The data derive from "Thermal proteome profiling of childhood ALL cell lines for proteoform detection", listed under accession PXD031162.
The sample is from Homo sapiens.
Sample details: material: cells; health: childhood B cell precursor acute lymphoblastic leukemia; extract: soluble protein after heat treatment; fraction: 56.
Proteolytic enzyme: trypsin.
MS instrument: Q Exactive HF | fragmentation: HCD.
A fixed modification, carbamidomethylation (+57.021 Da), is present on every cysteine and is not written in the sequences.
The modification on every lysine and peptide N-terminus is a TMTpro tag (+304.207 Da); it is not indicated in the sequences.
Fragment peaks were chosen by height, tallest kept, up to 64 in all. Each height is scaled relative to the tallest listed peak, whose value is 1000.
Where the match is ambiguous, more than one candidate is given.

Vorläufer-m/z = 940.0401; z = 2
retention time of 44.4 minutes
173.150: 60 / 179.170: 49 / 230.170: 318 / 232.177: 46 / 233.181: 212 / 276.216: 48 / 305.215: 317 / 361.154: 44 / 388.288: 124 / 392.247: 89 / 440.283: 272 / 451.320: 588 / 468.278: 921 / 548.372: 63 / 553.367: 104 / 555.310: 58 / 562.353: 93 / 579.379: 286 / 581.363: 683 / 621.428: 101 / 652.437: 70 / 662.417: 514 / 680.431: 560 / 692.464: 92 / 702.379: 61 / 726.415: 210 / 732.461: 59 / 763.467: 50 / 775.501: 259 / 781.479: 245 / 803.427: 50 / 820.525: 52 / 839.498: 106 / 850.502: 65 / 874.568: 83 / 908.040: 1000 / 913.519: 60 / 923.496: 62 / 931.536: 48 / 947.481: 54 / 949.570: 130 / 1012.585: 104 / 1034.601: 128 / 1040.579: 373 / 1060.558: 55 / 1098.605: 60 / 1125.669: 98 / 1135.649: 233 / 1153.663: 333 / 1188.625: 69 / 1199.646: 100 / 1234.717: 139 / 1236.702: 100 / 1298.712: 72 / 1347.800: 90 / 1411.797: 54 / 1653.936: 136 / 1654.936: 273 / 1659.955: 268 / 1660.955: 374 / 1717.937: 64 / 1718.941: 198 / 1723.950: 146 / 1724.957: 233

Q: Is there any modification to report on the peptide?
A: Yes, record oxidation on M8.

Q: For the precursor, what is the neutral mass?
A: The expression (m/z − 1.00728) × 2 evaluates to 1878.066 Da.

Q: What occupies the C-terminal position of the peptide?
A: Lysine, i.e. K.

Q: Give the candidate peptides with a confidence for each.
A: YIVTCVIM(+15.99)QK 0.99

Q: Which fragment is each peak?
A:
- 908.040: precursor-CH4SO++
- 468.278: b1+
- 581.363: b2+
- 451.320: y1+
- 680.431: b3+
- 662.417: b3-H2O+
- 1040.579: b6+
- 1153.663: b7+
- 305.215: intact tag
- 579.379: y2+
- 440.283: a1+
- 775.501: y4-CH4SO+
- 781.479: b4+
- 1135.649: b7-H2O+
- 726.415: y3+
- 1234.717: y8-CH4SO+
- 1034.601: y6-CH4SO+
- 839.498: y4+
- 553.367: a2+
- 1012.585: a6+
- 1236.702: b8-CH4SO+
- 1199.646: y7+
- 1125.669: a7+
- 562.353: y2-NH3+
- 1347.800: y9-CH4SO+
- 874.568: y5-CH4SO+
- 1298.712: y8+
- 652.437: a3+
- 923.496: b5-H2O+
- 1098.605: y6+
- 1411.797: y9+
- 763.467: b4-H2O+
- 361.154: internal VTC

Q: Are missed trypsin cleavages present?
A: No missed sites.